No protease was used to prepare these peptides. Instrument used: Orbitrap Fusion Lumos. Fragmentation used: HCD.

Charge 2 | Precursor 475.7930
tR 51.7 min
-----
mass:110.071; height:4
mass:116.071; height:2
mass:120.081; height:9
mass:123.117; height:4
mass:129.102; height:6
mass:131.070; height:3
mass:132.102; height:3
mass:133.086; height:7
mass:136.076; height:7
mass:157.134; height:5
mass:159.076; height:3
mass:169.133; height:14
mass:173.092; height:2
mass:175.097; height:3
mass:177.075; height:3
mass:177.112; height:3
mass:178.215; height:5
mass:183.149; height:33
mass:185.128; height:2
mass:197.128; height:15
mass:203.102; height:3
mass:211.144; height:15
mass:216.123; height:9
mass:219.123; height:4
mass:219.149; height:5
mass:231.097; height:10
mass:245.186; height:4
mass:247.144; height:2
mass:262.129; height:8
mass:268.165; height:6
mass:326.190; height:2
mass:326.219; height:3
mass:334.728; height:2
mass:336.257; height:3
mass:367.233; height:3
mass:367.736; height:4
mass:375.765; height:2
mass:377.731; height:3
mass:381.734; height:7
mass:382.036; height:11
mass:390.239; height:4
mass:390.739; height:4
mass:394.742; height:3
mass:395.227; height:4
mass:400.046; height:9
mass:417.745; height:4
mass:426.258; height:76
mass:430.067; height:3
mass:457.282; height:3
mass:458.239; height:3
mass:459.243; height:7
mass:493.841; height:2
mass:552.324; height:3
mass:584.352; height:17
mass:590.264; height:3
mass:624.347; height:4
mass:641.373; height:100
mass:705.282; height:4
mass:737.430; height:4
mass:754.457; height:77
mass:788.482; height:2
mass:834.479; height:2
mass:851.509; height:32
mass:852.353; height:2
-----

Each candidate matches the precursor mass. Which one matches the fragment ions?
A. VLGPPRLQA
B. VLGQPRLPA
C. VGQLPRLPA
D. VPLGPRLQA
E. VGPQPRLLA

The answer is D, VPLGPRLQA.

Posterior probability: 0.99
Assigned peaks:
ion	m/z
a2	169.133
internal-PL-CO	183.149
b2	197.128
internal-PL	211.144
internal-PLG	268.165
b4	367.233
y7^2	377.731
y8-NH3^2	417.745
y8^2	426.258
y5	584.352
y6-NH3	624.347
y6	641.373
y7-NH3	737.430
y7	754.457
y8-NH3	834.479
y8	851.509